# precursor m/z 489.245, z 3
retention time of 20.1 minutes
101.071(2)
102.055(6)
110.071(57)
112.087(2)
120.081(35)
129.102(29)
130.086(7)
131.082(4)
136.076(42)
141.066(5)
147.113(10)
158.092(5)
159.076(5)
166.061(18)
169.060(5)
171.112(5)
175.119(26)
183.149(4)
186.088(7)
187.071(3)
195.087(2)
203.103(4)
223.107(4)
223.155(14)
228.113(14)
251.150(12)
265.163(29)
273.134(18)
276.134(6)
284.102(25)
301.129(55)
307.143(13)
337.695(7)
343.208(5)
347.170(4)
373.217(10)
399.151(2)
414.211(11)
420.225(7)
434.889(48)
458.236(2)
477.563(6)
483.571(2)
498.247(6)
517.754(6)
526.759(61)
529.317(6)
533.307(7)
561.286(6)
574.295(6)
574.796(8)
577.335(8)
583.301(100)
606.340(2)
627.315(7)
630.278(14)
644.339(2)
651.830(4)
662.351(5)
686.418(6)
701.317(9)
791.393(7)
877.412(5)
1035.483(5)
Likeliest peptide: YHLGTSYDRPTR (confidence 0.99)
Cleavages seen: 8 of 11
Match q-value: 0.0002
Precursor neutral mass: 1464.713 Da
Peak identities: y1 = 175.119; y3 = 373.217; y4 = 529.317; y4^2 = 265.163; y5 = 644.339; y8^2 = 498.247; y9^2 = 526.759; y10^2 = 583.301; y11^2 = 651.830; y11^3 = 434.889; b2 = 301.129; b3 = 414.211; y1-17 = 158.092; y5-17 = 627.315; y7-17 = 877.412; y9-17 = 1035.483; y9-18^2 = 517.754; y10-18^2 = 574.295; a2 = 273.134; precursor-17^3 = 483.571; internal GT-28 = 131.082; internal GT-18 = 141.066; internal GT = 159.076; internal LG = 171.112; internal HL-28 = 223.155; internal HL = 251.150; Imm-H = 110.071; Imm-R-17 = 112.087; Imm-Y = 136.076; y10-18^2+i = 574.796

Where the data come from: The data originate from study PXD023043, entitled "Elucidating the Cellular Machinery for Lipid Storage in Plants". The sample was prepared from Nicotiana benthamiana. Conditions of this sample: material: leaf GFP affinity capture eluate; extract: GFP-Trap pull-down, in-gel trypsin digest. The sample was digested using trypsin. MS used: Q Exactive.